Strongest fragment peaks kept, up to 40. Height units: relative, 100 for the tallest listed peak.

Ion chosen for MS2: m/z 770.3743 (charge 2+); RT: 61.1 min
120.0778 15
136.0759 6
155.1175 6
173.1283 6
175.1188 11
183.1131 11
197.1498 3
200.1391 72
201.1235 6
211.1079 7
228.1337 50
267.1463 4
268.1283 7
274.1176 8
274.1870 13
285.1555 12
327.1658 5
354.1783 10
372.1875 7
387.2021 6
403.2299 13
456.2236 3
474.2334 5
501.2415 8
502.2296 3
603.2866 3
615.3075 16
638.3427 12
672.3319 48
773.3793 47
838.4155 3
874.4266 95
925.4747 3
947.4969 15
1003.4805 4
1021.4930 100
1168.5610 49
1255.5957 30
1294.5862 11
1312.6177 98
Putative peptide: NLGSFFTTGPDEVR
Match confidence: high
Modifications: none
Molecular formula: C68H102N18O23
Calculated monoisotopic mass: 1538.7365 Da
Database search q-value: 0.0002
Protein: Obg-like ATPase 1 (SMACR_04940, A0A8S8ZFH1)
Position in protein: 513-526
Organism: Sordaria macrospora
Precursor neutral mass: 1538.734 Da
Cleavage: one end was not made by the enzyme
Order not shown by the fragments: N1-L2, P10-D11
Peak identities: y1 at 175.1188; y2 at 274.1870; y3 at 403.2299; y5 at 615.3075; y6 at 672.3319; y7 at 773.3793; y8 at 874.4266; y9 at 1021.4930; y10 at 1168.5610; y11 at 1255.5957; y12 at 1312.6177; b2 at 228.1337; b3 at 285.1555; b4 at 372.1875; y9-H2O at 1003.4805; b2-NH3 at 211.1079; b3-H2O at 267.1463; b3-NH3 at 268.1283; b4-H2O at 354.1783; b5-H2O at 501.2415; b5-NH3 at 502.2296; a2 at 200.1391

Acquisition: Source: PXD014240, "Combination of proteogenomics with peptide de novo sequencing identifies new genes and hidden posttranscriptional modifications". The origin of the sample is Sordaria macrospora. Conditions of this sample: strain: R19027 (wild type); genotype: wild type; genome: PRJNA391581; material: mycelium; time: 7 days; medium: BMM liquid medium; method: trypsin digestion, pH 8. The sample was digested using trypsin.